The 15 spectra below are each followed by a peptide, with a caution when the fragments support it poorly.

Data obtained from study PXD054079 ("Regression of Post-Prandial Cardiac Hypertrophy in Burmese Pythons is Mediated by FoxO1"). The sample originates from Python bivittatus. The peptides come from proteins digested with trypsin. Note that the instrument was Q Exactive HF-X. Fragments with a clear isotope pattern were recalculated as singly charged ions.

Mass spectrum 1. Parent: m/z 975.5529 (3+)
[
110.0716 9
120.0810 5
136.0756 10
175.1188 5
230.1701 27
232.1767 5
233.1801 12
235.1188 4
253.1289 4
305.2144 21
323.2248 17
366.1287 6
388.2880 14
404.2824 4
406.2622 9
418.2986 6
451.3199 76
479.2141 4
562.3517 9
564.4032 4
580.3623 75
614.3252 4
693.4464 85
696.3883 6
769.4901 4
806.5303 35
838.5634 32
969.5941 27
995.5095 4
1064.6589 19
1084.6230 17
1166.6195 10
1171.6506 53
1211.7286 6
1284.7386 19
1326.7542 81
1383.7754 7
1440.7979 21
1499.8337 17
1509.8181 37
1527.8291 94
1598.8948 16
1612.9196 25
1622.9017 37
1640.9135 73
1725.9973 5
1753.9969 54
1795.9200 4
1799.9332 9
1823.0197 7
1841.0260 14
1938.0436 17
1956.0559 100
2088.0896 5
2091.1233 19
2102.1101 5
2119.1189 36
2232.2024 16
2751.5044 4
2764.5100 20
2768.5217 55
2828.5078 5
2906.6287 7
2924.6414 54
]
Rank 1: (tmtpro)-TK(tmtpro)PEFDGGSIISDYIIEK(tmtpro) (secure, 99%)
Mods: a TMTpro tag on the N-terminus, a TMTpro tag on K2 and a TMTpro tag on K18 | Monoisotopic mass: 2923.6364 Da | Bond coverage: 16 of 17 | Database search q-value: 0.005 | Residues whose order the peaks leave open: P3-E4
Ions assigned:
120.0810: imm F
136.0756: imm Y
305.2144: intact tag
366.1287: int(SDY)
406.2622: b1
451.3199: y1
479.2141: int(ISDY)
562.3517: y2-H2O
580.3623: y2
693.4464: y3
806.5303: y4
838.5634: b2
969.5941: y5
1064.6589: b4
1084.6230: y6
1171.6506: y7
1211.7286: b5
1284.7386: y8
1326.7542: b6
1383.7754: b7
1440.7979: b8
1499.8337: a9
1509.8181: b9-H2O
1527.8291: b9
1598.8948: y12
1612.9196: a10
1622.9017: b10-H2O
1640.9135: b10
1725.9973: a11
1753.9969: b11
1823.0197: b12-H2O
1841.0260: b12
1938.0436: b13-H2O
1956.0559: b13
2091.1233: a14
2102.1101: b14-NH3
2119.1189: b14
2232.2024: b15
2924.6414: parent

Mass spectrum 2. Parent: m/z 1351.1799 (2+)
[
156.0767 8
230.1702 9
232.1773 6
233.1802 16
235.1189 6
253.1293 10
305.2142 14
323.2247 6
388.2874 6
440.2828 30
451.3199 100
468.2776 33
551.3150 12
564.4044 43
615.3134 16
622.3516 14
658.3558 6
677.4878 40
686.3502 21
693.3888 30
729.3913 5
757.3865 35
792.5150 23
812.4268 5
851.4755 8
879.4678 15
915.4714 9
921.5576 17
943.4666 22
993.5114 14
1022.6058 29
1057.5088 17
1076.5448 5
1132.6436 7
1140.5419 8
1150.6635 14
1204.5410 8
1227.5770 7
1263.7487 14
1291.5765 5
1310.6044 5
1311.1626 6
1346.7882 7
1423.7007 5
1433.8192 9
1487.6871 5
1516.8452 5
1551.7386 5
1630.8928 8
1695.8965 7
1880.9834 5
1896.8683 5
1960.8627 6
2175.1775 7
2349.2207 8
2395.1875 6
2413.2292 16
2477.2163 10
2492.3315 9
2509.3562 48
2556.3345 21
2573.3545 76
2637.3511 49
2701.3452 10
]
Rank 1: (tmtpro)-YM(ox)AAW(diox)NMSMLQTEDIIK(tmtpro) (probable, 90%)
Mods: a TMTpro tag on the N-terminus, oxidation on M2, dioxidation on W5 and a TMTpro tag on K17 | Monoisotopic mass: 2700.3458 Da | Bond coverage: 12 of 16 | Residues whose order the peaks leave open: W5-M9
Ions assigned:
305.2142: intact tag
440.2828: a1
451.3199: y1
468.2776: b1
551.3150: b2-CH4SO
564.4044: y2
615.3134: b2
622.3516: b3-CH4SO
658.3558: a3
677.4878: y3
686.3502: b3
693.3888: b4-CH4SO
729.3913: a4
757.3865: b4
792.5150: y4
921.5576: y5
1022.6058: y6
1132.6436: y7-H2O
1150.6635: y7
1263.7487: y8
1487.6871: b10-CH4SO
1960.8627: b14-CH4SO
2701.3452: parent

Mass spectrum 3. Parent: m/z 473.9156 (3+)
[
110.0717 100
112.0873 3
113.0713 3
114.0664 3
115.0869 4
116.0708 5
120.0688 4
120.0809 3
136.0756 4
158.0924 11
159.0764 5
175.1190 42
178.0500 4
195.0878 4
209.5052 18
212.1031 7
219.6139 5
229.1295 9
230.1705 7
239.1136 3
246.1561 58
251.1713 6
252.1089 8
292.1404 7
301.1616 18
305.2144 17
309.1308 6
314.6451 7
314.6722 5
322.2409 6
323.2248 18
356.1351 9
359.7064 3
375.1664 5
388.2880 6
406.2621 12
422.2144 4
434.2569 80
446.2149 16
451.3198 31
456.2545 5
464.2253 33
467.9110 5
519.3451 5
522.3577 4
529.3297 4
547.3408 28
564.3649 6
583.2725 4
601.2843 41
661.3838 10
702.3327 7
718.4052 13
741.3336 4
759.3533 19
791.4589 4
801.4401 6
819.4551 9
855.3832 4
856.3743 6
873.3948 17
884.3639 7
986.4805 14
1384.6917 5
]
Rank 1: (tmtpro)-EINGTHW(diox)AR (probable, 90%)
Mods: a TMTpro tag on the N-terminus and dioxidation on W7 | Monoisotopic mass: 1418.7227 Da | Bond coverage: 8 of 8 | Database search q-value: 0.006 | Residues whose order the peaks leave open: none
Ions assigned:
110.0717: imm H
112.0873: imm R-NH3
158.0924: y1-NH3
159.0764: int(GT)
175.1190: y1
229.1295: y2-NH3
239.1136: int(TH)
246.1561: y2
305.2144: intact tag
356.1351: int(HW(diox))
406.2621: a1
434.2569: b1
446.2149: y3-H2O
464.2253: y3
467.9110: parent-H2O³⁺
519.3451: a2
529.3297: b2-H2O
547.3408: b2
583.2725: y4-H2O
601.2843: y4
661.3838: b3
702.3327: y5
718.4052: b4
759.3533: y6
791.4589: a5
801.4401: b5-H2O
819.4551: b5
855.3832: y7-H2O
856.3743: y7-NH3
873.3948: y7
986.4805: y8

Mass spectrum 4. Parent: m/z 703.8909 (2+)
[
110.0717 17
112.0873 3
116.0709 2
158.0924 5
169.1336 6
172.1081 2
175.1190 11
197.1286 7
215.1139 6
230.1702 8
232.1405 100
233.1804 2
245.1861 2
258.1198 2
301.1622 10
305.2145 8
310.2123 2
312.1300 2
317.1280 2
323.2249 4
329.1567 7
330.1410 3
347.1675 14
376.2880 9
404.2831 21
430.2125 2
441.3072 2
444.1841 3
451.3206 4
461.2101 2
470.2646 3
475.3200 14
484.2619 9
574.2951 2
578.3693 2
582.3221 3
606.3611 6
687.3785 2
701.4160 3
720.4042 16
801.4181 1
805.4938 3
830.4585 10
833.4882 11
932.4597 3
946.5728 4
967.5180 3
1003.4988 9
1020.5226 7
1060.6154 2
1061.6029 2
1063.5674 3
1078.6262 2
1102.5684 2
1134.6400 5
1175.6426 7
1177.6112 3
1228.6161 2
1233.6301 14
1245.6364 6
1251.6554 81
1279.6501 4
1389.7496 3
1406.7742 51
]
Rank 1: (tmtpro)-VAMNILNN(deam)GR (secure, 99%)
Mods: a TMTpro tag on the N-terminus and deamidation on N8 | Monoisotopic mass: 1405.7672 Da | Bond coverage: 9 of 9 | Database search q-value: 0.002 | Residues whose order the peaks leave open: none
Ions assigned:
112.0873: imm R-NH3
158.0924: y1-NH3
175.1190: y1
215.1139: y2-NH3
232.1405: y2
305.2145: intact tag
317.1280: int(AMN)
329.1567: y3-H2O
330.1410: y3-NH3
347.1675: y3
376.2880: a1
404.2831: b1
430.2125: int(AMNI)
444.1841: y4-NH3
461.2101: y4
475.3200: b2
574.2951: y5
578.3693: a3
606.3611: b3
687.3785: y6
720.4042: b4
801.4181: y7
805.4938: a5
833.4882: b5
932.4597: y8
946.5728: b6
1003.4988: y9
1060.6154: b7
1061.6029: b7 13C
1175.6426: b8
1406.7742: parent

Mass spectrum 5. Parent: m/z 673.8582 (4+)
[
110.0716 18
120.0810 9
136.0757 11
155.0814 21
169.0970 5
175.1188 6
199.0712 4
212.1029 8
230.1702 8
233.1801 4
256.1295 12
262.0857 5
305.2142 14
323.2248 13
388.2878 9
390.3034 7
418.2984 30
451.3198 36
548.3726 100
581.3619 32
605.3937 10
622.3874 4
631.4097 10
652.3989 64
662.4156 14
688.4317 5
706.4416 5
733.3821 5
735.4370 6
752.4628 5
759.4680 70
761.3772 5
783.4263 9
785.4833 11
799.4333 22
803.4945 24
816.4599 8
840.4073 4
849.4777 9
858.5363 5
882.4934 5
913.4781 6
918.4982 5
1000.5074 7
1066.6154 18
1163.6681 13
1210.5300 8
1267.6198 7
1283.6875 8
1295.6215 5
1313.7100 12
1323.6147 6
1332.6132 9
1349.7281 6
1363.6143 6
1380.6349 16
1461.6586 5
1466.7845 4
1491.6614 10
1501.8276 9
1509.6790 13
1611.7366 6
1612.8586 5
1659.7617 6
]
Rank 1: (tmtpro)-IYAM(ox)NSEGIGEPALVPGTPK(tmtpro), carrying an aluminium ion in place of three protons (+23.958 Da) at an undetermined site (probable, 90%)
Ions assigned:
136.0757: imm Y
155.0814: int(PG)
169.0970: int(PA)
256.1295: int(PGT)
262.0857: int(M(ox)N)
305.2142: intact tag
390.3034: a1
418.2984: b1
451.3198: y1
548.3726: y2
581.3619: b2
631.4097: y3-H2O
652.3989: b3
688.4317: y4-H2O
706.4416: y4
735.4370: b4-CH4SO
785.4833: y5-H2O
799.4333: b4
803.4945: y5
849.4777: b5-CH4SO
913.4781: b5
1000.5074: b6
1210.5300: b8
1295.6215: a9
1323.6147: b9
1363.6143: b10-NH3
1380.6349: b10
1491.6614: b11-H2O
1509.6790: b11
1659.7617: b13-H2O

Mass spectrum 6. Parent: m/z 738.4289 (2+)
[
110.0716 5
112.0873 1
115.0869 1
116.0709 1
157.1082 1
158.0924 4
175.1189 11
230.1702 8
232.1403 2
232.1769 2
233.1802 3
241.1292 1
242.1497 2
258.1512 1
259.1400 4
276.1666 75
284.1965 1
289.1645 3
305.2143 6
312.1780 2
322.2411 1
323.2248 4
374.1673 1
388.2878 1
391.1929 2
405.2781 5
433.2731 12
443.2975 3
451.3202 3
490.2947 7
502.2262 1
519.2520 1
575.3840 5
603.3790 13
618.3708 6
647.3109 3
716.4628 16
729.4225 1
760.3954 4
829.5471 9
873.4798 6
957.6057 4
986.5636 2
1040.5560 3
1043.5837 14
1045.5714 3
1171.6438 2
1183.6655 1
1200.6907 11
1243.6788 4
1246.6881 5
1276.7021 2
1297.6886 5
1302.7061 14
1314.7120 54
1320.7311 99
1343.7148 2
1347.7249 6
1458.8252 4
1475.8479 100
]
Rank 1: (tmtpro)-QGILLQQN(deam)TR (secure, 99%)
Mods: a TMTpro tag on the N-terminus and deamidation on N8 | Monoisotopic mass: 1474.8428 Da | Bond coverage: 9 of 9 | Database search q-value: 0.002 | Residues whose order the peaks leave open: none
Ions assigned:
112.0873: imm R-NH3
157.1082: y1-H2O
158.0924: y1-NH3
175.1189: y1
258.1512: y2-H2O
259.1400: y2-NH3
276.1666: y2
284.1965: int(GIL)
305.2143: intact tag
374.1673: y3-NH3
391.1929: y3
405.2781: a1
433.2731: b1
490.2947: b2
502.2262: y4-NH3
519.2520: y4
575.3840: a3
603.3790: b3
647.3109: y5
716.4628: b4
729.4225: parent-H2O²⁺
760.3954: y6
829.5471: b5
873.4798: y7
957.6057: b6
986.5636: y8
1043.5837: y9
1183.6655: b8-NH3
1200.6907: b8
1475.8479: parent

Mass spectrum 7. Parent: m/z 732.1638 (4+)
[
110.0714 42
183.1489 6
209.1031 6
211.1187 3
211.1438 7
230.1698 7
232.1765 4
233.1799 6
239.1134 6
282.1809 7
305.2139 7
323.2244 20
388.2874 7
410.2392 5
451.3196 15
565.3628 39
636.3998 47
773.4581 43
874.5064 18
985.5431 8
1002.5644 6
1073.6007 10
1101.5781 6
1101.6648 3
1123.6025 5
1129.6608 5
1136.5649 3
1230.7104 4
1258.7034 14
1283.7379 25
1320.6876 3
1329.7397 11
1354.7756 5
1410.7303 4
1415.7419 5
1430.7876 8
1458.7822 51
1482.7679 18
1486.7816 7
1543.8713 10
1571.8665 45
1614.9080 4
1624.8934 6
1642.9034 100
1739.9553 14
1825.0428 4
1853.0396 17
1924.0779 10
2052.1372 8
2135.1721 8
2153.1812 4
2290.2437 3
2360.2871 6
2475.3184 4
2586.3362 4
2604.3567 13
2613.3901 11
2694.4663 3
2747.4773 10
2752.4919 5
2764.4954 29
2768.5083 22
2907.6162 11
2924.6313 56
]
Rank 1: (tmtpro)-Q(-nh3)K(tmtpro)GSHEAELAPLAQTHANK(tmtpro) (favoured, 70%)
Ions assigned:
110.0714: imm H
183.1489: int(PL-CO)
209.1031: int(HA)
211.1187: int(TH-CO)
211.1438: int(PL)
239.1134: int(TH)
282.1809: int(LAP)
305.2139: intact tag
410.2392: int(PLAQ)
451.3196: y1
565.3628: y2
636.3998: y3
773.4581: y4
874.5064: y5
985.5431: y6-NH3
1002.5644: y6
1073.6007: y7
1101.6648: a5
1129.6608: b5
1230.7104: a6
1258.7034: b6
1283.7379: y9
1329.7397: b7
1354.7756: y10
1430.7876: a8
1458.7822: b8
1543.8713: a9
1571.8665: b9
1614.9080: a10
1624.8934: b10-H2O
1642.9034: b10
1739.9553: b11
1825.0428: a12
1853.0396: b12
1924.0779: b13
2052.1372: b14
2135.1721: b15-H2O
2153.1812: b15
2290.2437: b16
2475.3184: b18

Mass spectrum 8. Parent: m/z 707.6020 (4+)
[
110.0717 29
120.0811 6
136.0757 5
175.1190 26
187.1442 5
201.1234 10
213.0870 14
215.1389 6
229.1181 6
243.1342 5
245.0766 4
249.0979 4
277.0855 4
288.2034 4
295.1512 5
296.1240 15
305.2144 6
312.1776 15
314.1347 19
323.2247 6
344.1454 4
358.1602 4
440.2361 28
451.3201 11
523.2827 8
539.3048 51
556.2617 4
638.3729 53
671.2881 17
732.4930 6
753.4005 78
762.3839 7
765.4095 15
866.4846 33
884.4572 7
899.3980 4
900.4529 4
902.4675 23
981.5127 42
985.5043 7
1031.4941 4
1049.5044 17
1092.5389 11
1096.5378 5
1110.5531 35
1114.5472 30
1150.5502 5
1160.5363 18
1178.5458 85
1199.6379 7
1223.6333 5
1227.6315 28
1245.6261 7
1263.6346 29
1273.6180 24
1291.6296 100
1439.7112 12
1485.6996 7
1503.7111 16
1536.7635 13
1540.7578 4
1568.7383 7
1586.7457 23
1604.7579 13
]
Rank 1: (tmtpro)-W(diox)LEHM(ox)EIPDTLEDLDVVQHR (probable, 90%)
Mods: a TMTpro tag on the N-terminus, dioxidation on W1 and oxidation on M5 | Monoisotopic mass: 2826.3819 Da | Bond coverage: 18 of 19 | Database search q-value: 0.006 | Residues whose order the peaks leave open: L2-E3
Ions assigned:
110.0717: imm H
175.1190: y1
187.1442: int(TL-CO)
201.1234: int(DL-CO)
213.0870: int(PD)
215.1389: int(TL)
229.1181: int(DL)
243.1342: int(LE)
245.0766: int(ED)
277.0855: int(M(ox)E)
295.1512: y2-NH3
296.1240: int(PDT-H2O)
305.2144: intact tag
312.1776: y2
314.1347: int(PDT)
344.1454: int(DLD)
358.1602: int(LED)
440.2361: y3
523.2827: b1
539.3048: y4
556.2617: int(PDTLE)
638.3729: y5
671.2881: int(PDTLED)
753.4005: y6
765.4095: b3
866.4846: y7
884.4572: b4-H2O
902.4675: b4
981.5127: y8
985.5043: b5-CH4SO
1031.4941: b5-H2O
1049.5044: b5
1092.5389: y9-H2O
1110.5531: y9
1114.5472: b6-CH4SO
1150.5502: a6
1160.5363: b6-H2O
1178.5458: b6
1223.6333: y10
1227.6315: b7-CH4SO
1263.6346: a7
1273.6180: b7-H2O
1291.6296: b7
1439.7112: y12
1485.6996: b9-H2O
1503.7111: b9
1536.7635: y13
1540.7578: b10-CH4SO
1586.7457: b10-H2O
1604.7579: b10

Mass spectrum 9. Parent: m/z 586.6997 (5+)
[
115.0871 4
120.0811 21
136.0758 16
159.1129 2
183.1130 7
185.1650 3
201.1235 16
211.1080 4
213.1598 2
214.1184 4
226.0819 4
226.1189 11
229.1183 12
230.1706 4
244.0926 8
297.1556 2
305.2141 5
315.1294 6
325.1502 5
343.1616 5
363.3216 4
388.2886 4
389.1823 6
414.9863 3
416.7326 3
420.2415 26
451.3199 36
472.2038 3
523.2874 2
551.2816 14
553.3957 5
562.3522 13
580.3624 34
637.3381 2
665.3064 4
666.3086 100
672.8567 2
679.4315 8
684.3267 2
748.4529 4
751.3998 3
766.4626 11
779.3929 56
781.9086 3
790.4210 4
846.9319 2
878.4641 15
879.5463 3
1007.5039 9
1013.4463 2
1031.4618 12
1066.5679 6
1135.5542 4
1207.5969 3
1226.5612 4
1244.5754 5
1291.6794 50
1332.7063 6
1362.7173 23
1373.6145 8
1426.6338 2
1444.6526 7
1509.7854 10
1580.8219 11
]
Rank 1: none found

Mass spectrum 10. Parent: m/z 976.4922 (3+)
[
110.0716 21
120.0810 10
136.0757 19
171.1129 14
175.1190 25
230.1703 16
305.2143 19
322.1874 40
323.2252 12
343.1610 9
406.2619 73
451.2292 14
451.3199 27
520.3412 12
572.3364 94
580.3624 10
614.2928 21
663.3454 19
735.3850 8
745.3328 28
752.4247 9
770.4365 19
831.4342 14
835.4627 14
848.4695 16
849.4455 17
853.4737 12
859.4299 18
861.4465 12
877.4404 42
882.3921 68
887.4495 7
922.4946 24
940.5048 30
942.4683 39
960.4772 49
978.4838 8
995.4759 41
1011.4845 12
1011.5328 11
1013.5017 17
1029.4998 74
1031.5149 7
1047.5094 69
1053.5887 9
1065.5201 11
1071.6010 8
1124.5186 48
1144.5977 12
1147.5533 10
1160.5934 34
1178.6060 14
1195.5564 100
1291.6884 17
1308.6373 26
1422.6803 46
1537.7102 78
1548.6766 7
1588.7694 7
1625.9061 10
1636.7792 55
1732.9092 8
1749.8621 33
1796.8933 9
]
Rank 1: (tmtpro)-TPC(cam)P(ox)TTSLLVDNLAELHMYEFR (favoured, 70%)
Ions assigned:
110.0716: imm H
120.0810: imm F
136.0757: imm Y
175.1190: y1
305.2143: intact tag
322.1874: y2
343.1610: int(DNL)
406.2619: b1
451.2292: y3
614.2928: y4
663.3454: b3
745.3328: y5
849.4455: a5
859.4299: b5-H2O
877.4404: b5
882.3921: y6
960.4772: b6-H2O
978.4838: b6
995.4759: y7
1047.5094: b7-H2O
1065.5201: b7
1124.5186: y8
1160.5934: b8-H2O
1178.6060: b8
1195.5564: y9
1291.6884: b9
1308.6373: y10
1422.6803: y11
1537.7102: y12
1636.7792: y13
1732.9092: b13
1749.8621: y14

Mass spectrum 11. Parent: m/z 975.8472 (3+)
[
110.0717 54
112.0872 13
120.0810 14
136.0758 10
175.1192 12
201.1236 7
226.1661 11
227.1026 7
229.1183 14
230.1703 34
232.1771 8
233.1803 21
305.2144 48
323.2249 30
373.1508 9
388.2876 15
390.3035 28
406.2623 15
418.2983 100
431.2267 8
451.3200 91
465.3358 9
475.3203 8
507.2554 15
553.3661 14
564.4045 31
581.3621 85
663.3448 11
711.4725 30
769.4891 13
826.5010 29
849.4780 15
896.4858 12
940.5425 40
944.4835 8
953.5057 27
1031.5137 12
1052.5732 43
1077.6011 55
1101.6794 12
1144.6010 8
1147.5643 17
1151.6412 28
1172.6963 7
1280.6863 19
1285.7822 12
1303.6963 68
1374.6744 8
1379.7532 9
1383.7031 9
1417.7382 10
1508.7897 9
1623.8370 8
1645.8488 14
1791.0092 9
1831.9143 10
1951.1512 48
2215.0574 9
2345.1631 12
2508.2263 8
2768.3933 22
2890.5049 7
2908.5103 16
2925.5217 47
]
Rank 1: (tmtpro)-LYPW(diox)GVVEVENPEHNDFLK(tmtpro) (probable, 85%)
Mods: a TMTpro tag on the N-terminus, dioxidation on W4 and a TMTpro tag on K19 | Monoisotopic mass: 2924.5206 Da | Bond coverage: 16 of 18 | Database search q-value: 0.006 | Residues whose order the peaks leave open: P3-W4, P12-E13
Ions assigned:
110.0717: imm H
120.0810: imm F
136.0758: imm Y
201.1236: int(VE-CO)
226.1661: y1²⁺
227.1026: int(PE)
229.1183: int(VE)
305.2144: intact tag
373.1508: int(PW(diox)G)
390.3035: a1
418.2983: b1
451.3200: y1
553.3661: a2
564.4045: y2
581.3621: b2
711.4725: y3
826.5010: y4
896.4858: b4
940.5425: y5
953.5057: b5
1052.5732: b6
1077.6011: y6
1151.6412: b7
1280.6863: b8
1303.6963: y8
1379.7532: b9
1417.7382: y9
1508.7897: b10
1645.8488: y11
1831.9143: b13-NH3
2215.0574: b16
2345.1631: y17
2508.2263: y18
2925.5217: parent

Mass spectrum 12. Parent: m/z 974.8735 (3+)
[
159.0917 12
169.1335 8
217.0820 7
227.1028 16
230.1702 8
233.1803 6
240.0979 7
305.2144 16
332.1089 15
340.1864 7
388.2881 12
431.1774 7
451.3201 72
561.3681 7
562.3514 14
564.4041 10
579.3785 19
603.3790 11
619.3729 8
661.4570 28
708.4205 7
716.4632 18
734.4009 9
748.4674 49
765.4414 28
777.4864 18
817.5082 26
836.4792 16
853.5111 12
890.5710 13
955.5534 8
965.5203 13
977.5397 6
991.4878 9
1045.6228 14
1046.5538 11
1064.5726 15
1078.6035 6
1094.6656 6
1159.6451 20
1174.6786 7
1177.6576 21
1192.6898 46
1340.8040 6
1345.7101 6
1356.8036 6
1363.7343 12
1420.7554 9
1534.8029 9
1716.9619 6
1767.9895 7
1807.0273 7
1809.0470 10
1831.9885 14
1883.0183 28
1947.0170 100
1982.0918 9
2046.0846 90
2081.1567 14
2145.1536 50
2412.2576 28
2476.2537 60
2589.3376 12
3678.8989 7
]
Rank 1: (tmtpro)-ALNLTC(cam)SIWGNPVPEISW(ox)LK(tmtpro) (favoured, 75%)
Ions assigned:
159.0917: imm W
305.2144: intact tag
340.1864: int(PEI)
451.3201: y1
564.4041: y2
603.3790: b3
716.4632: b4
748.4674: y3-H2O
817.5082: b5
836.4792: y4-NH3
853.5111: y4
977.5397: b6
1046.5538: b7-H2O
1064.5726: b7
1078.6035: y6-NH3
1159.6451: b8-H2O
1174.6786: y7-H2O
1177.6576: b8
1192.6898: y7
1363.7343: b9
1420.7554: b10
1534.8029: b11

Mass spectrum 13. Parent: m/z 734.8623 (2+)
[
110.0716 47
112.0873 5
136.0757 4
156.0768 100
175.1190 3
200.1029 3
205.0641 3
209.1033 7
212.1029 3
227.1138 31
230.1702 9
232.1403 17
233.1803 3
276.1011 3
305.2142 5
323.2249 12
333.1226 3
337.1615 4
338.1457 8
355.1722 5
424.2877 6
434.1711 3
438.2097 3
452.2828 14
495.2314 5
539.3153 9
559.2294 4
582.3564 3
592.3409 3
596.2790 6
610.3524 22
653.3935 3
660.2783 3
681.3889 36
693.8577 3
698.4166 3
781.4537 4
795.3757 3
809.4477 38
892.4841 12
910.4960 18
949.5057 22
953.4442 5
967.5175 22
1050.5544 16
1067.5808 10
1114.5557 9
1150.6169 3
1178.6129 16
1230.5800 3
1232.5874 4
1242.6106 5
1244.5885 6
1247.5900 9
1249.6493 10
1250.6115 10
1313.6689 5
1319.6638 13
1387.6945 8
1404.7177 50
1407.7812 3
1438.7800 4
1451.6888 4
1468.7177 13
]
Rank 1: (tmtpro)-FSAAQTGM(ox)QAH (secure, 99%)
Mods: a TMTpro tag on the N-terminus and oxidation on M8 | Monoisotopic mass: 1467.7101 Da | Bond coverage: 10 of 10 | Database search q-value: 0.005 | Residues whose order the peaks leave open: none
Ions assigned:
110.0716: imm H
156.0768: y1
200.1029: int(AQ)
205.0641: int(GM(ox))
209.1033: y2-H2O
227.1138: y2
276.1011: int(M(ox)Q)
305.2142: intact tag
333.1226: int(GM(ox)Q)
337.1615: y3-H2O
338.1457: y3-NH3
355.1722: y3
424.2877: a1
434.1711: int(QTGM(ox))
438.2097: y4-CH4SO
452.2828: b1
495.2314: y5-CH4SO
539.3153: b2
559.2294: y5
582.3564: a3
592.3409: b3-H2O
596.2790: y6-CH4SO
610.3524: b3
653.3935: a4
660.2783: y6
681.3889: b4
781.4537: a5
795.3757: y8-CH4SO
809.4477: b5
892.4841: b6-H2O
910.4960: b6
949.5057: b7-H2O
953.4442: y10-CH4SO
967.5175: b7
1050.5544: b8-CH4SO
1114.5557: b8
1178.6129: b9-CH4SO
1242.6106: b9
1249.6493: b10-CH4SO
1468.7177: parent

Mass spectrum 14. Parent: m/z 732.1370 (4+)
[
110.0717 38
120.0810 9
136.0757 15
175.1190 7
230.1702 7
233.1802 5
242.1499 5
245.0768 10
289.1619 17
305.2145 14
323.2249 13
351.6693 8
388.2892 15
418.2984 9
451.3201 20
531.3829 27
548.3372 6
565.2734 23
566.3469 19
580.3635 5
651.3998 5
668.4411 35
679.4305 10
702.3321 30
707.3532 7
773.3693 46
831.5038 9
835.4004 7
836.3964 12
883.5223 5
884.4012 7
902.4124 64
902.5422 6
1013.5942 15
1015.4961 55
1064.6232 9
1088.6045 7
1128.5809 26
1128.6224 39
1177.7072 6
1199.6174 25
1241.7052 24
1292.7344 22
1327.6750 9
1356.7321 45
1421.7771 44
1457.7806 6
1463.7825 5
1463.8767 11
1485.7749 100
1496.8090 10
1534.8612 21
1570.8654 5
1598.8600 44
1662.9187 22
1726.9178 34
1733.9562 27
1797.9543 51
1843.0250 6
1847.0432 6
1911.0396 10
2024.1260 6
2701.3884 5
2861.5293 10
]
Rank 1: (tmtpro)-M(ox)EK(tmtpro)DLN(deam)ELQALIEAHFENR (secure, 98%)
Mods: a TMTpro tag on the N-terminus, oxidation on M1, a TMTpro tag on K3 and deamidation on N6 | Monoisotopic mass: 2924.5199 Da | Bond coverage: 15 of 18 | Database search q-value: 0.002 | Residues whose order the peaks leave open: M1-K3, F16-E17
Ions assigned:
110.0717: imm H
120.0810: imm F
175.1190: y1
242.1499: int(LQ)
245.0768: int(N(deam)E)
289.1619: y2
305.2145: intact tag
351.6693: y5²⁺
548.3372: int(K(tmtpro)D)
565.2734: y4
702.3321: y5
773.3693: y6
884.4012: y7-H2O
902.4124: y7
1013.5942: b3
1015.4961: y8
1064.6232: b4-CH4SO
1128.5809: y9
1128.6224: b4
1177.7072: b5-CH4SO
1199.6174: y10
1241.7052: b5
1292.7344: b6-CH4SO
1327.6750: y11
1356.7321: b6
1421.7771: b7-CH4SO
1457.7806: a7
1485.7749: b7
1534.8612: b8-CH4SO
1570.8654: a8
1598.8600: b8
1662.9187: b9-CH4SO
1726.9178: b9
1733.9562: b10-CH4SO
1797.9543: b10
1847.0432: b11-CH4SO
1911.0396: b11
2024.1260: b12

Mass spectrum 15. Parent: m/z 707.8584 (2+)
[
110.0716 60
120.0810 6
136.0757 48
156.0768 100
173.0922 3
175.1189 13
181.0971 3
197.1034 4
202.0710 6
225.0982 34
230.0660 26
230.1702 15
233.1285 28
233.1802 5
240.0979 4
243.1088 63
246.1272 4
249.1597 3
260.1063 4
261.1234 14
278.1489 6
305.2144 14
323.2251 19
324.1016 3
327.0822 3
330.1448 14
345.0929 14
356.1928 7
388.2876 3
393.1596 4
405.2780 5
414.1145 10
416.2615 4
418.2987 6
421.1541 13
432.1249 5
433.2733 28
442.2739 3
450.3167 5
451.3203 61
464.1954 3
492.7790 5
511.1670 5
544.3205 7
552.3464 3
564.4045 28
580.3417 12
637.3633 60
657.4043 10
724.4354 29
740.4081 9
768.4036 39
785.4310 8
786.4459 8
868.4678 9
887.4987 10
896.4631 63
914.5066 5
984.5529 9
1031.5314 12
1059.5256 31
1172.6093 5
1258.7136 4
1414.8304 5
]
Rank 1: (tmtpro)-QFGMQYISH (secure, 99%)
Mods: a TMTpro tag on the N-terminus | Monoisotopic mass: 1413.7036 Da | Bond coverage: 8 of 8 | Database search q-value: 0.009 | Residues whose order the peaks leave open: none
Ions assigned:
110.0716: imm H
120.0810: imm F
136.0757: imm Y
156.0768: y1
225.0982: y2-H2O
243.1088: y2
260.1063: int(MQ)
305.2144: intact tag
356.1928: y3
405.2780: a1
433.2733: b1
464.1954: int(FGMQ)
552.3464: a2
580.3417: b2
637.3633: b3
740.4081: a4
768.4036: b4
868.4678: a5
896.4631: b5
1031.5314: a6
1059.5256: b6
1172.6093: b7